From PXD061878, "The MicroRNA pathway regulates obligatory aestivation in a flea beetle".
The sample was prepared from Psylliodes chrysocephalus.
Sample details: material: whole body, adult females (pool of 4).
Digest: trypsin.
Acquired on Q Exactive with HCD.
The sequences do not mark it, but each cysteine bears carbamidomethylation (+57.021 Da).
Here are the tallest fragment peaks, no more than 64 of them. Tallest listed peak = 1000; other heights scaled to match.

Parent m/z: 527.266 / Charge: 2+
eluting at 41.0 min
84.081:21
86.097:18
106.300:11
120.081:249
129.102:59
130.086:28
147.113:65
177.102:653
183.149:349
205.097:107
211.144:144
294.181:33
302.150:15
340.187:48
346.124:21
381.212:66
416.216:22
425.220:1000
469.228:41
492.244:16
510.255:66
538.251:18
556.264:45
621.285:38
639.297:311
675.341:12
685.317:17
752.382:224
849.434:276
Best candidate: GFPIEESFK
Certainty: 99%
Chemical formula: C50H72N10O15 | Monoisotopic mass: 1052.5179 Da | Bond coverage: 7 of 8 | Protein match: Serpin domain-containing protein (PSYICH_LOCUS5996, A0A9P0CN97) | Neutral mass: 1052.517 Da
Marked peaks: immonium K-NH3 (84.081) | immonium L/I (86.097) | immonium F (120.081) | y1-H2O (129.102) | y1-NH3 (130.086) | y1 (147.113) | a2 (177.102) | int. PI-CO (183.149) | b2 (205.097) | int. PI (211.144) | y2 (294.181) | b3 (302.150) | int. PIE (340.187) | int. EES (346.124) | y3 (381.212) | y7-H2O++ (416.216) | y7++ (425.220) | int. PIEE (469.228) | y4-H2O (492.244) | y4 (510.255) | int. PIEES (556.264) | y5-H2O (621.285) | y5 (639.297) | y6 (752.382) | y7 (849.434)